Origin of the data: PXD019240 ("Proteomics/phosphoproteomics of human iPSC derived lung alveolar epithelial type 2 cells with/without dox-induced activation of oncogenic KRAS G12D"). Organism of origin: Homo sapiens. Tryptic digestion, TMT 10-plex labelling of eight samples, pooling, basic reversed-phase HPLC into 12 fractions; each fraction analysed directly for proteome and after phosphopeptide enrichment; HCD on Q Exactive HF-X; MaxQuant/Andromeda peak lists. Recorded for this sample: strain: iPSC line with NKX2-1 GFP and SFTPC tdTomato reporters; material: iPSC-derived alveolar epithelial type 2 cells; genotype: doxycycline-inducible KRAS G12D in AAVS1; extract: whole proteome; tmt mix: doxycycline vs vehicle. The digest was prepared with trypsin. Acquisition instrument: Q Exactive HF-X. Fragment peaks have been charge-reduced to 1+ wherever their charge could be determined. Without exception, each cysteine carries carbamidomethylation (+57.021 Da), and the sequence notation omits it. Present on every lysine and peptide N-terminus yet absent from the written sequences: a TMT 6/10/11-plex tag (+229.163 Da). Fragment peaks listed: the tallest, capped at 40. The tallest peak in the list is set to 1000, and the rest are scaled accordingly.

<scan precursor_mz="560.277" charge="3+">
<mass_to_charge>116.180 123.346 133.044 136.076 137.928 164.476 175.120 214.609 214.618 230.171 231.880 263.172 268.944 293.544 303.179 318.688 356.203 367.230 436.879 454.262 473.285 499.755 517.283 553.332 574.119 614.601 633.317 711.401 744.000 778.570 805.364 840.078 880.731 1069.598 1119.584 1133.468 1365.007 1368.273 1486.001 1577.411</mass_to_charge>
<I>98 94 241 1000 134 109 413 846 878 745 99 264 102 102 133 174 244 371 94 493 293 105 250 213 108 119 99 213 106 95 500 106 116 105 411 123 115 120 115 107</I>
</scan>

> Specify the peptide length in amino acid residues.
Number of residues: 14.

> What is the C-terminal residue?
Arginine, i.e. R.

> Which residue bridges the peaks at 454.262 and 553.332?
The gap equals 99.070 and corresponds to valine (V), which has a residue mass of 99.068.

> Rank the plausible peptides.
HSVTGYGDCAVGAR (almost certain, 99%)

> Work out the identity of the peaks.
133.044 is Imm-C(cam); 136.076 is Imm-Y; 175.120 is y1; 230.171 is whole tag; 303.179 is y3; 318.688 is b4-H2O 2+; 356.203 is b5 2+; 367.230 is b1; 454.262 is b2; 473.285 is y5; 553.332 is b3; 633.317 is y6; 711.401 is b5; 805.364 is y8

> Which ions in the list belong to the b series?
b1, b2, b3 and b5.